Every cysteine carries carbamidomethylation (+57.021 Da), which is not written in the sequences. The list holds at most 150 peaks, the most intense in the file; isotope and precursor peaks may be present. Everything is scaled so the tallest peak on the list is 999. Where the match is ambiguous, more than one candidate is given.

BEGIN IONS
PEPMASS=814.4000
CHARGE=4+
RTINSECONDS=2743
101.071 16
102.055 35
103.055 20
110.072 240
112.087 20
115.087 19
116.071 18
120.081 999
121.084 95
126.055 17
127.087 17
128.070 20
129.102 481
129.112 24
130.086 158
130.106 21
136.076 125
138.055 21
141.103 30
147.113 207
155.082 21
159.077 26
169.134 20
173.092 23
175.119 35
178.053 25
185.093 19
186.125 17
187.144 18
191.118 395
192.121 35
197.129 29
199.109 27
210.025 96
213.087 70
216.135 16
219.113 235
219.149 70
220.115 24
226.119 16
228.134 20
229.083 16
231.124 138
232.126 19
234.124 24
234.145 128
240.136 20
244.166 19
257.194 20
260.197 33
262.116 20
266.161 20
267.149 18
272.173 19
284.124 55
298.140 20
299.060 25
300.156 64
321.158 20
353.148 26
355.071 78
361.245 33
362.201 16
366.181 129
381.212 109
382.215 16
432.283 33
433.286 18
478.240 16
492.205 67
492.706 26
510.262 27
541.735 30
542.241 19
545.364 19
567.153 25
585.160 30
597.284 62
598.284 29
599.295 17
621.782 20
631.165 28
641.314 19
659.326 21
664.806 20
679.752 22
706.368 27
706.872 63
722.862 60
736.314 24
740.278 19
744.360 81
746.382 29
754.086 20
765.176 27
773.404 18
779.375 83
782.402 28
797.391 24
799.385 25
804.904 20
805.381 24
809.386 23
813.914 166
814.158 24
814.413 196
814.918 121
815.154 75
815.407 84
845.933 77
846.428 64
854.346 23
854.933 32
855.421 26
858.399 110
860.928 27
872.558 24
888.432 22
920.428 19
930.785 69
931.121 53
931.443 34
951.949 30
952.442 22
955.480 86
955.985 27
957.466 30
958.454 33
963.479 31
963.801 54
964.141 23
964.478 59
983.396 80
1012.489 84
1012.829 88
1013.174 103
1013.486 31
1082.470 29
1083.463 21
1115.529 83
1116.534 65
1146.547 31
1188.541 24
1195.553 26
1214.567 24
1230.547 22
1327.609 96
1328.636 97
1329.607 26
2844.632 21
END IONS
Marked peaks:
mz,ion
102.055,imm(E)
110.072,imm(H)
112.087,imm(R-NH3)
120.081,imm(F)
121.084,imm(F) isotope
129.102,y1-H2O
129.112,imm(R)
130.086,y1-NH3
130.106,y1-H2O isotope
147.113,y1
159.077,int AS
185.093,int PD-CO
191.118,a2
192.121,a2 isotope
213.087,int PD
216.135,y2-H2O
219.113,b2
220.115,b2 isotope
234.124,int NF-CO
234.145,y2
257.194,int KK
262.116,int NF
266.161,int HK
284.124,int PDA
366.181,b3
381.212,y3
382.215,y3 isotope
478.240,int KHPD
510.262,y4
597.284,y5
598.284,y5 isotope
744.360,y6
858.399,y7
860.928,y15 2+
930.785,y23 3+
931.121,y23 3+ isotope
955.480,b15-H2O 2+
955.985,b15-H2O 2+ isotope
957.466,y8
963.801,y24 3+
964.141,y24 3+ isotope
964.478,b15 2+
1115.529,y10
1116.534,y10 isotope
1230.547,y11
1327.609,y12
Suggested sequence: AFFVQ[+0.9840]TCREEHKKKHPDASVNFSEFSK
Assignment confidence: 70%
Also possible: AFFVQTCREEHKKKHPDASVNFSEFSK picked at isotope +1, probability 25%
Either deamidation, or the instrument picked a heavier isotope.
Taxon: Homo sapiens

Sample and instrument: Sample origin: Homo sapiens. The study maps proteome changes in primary human peripheral blood mononuclear cells after inflammatory stimulation and after additional treatment with the anti-inflammatory drug dexamethasone. This dataset holds only the cytoplasmic protein fractions of stimulated, dexamethasone-treated cells from three donors, each measured in several runs. Sample conditions: material: peripheral blood mononuclear cells; treatment: inflammatory stimulation plus dexamethasone; extract: cytoplasmic proteins. The spectra were recorded with HCD fragmentation.